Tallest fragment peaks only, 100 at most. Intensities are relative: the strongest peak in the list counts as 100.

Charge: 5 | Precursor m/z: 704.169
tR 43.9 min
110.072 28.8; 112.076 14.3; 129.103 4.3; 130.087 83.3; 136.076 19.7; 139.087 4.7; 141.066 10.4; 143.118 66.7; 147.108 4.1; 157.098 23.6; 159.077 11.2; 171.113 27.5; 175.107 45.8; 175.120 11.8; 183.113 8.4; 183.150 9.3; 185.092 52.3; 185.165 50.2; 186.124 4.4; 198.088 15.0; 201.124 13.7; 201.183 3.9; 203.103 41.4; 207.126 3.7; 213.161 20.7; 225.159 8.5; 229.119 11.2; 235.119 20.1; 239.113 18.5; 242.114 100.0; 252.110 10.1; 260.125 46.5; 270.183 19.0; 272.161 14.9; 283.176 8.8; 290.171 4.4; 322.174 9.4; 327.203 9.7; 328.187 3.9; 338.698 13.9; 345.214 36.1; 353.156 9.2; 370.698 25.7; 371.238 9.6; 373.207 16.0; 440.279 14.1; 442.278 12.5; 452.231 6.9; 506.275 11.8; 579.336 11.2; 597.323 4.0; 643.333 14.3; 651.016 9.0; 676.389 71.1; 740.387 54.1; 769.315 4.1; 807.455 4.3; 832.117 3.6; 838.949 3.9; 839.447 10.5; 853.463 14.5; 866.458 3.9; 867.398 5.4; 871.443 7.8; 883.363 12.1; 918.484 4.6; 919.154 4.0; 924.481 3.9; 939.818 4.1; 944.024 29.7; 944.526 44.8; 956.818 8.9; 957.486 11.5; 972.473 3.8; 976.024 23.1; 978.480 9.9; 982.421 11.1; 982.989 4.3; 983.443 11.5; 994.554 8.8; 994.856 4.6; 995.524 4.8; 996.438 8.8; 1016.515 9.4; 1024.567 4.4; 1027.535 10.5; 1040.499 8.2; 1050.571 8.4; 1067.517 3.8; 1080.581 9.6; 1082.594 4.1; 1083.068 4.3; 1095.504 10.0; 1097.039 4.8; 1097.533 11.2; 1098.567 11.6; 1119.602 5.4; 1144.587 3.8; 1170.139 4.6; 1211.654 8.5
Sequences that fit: unidentified
Observed mass: 3515.809 Da

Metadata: The digesting enzyme was trypsin. The spectra were recorded on Q Exactive.